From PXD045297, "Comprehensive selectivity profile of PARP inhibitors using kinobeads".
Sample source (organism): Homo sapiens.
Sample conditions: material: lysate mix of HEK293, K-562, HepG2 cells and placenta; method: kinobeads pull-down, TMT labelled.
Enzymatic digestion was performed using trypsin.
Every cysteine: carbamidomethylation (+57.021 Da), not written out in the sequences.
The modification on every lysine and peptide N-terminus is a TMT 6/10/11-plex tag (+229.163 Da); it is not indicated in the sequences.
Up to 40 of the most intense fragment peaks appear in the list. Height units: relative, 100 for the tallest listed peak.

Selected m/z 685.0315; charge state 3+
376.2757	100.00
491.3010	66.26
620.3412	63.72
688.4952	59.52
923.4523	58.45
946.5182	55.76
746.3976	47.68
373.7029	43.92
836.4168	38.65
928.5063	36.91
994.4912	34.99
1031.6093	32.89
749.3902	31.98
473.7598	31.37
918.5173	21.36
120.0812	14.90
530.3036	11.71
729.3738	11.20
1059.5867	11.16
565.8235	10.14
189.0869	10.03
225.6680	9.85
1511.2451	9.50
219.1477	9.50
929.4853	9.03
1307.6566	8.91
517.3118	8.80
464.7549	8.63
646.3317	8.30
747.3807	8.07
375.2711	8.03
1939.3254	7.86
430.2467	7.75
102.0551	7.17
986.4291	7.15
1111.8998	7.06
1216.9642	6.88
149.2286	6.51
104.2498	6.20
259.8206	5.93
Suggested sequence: RASSDLSIASSEEDK
Reliability: firm, 99%
Other candidates: none
Precursor error: -0.7 ppm; Matched intensity: 78%
Fragment matches:
m/z 376.2757: y_1
m/z 491.3010: y_2
m/z 620.3412: y_3
m/z 923.4523: y_6
m/z 946.5182: b_7
m/z 746.3976: b_5
m/z 373.7029: b_5²⁺
m/z 836.4168: y_5
m/z 928.5063: b_7-H2O
m/z 994.4912: y_7
m/z 1031.6093: a_8
m/z 749.3902: y_4
m/z 473.7598: b_7²⁺
m/z 918.5173: a_7
m/z 530.3036: b_8²⁺
m/z 729.3738: b_5-NH3
m/z 1059.5867: b_8
m/z 565.8235: b_9²⁺
m/z 929.4853: b_7-NH3
m/z 464.7549: b_7-H2O²⁺
m/z 430.2467: b_6²⁺
m/z 102.0551: immonium E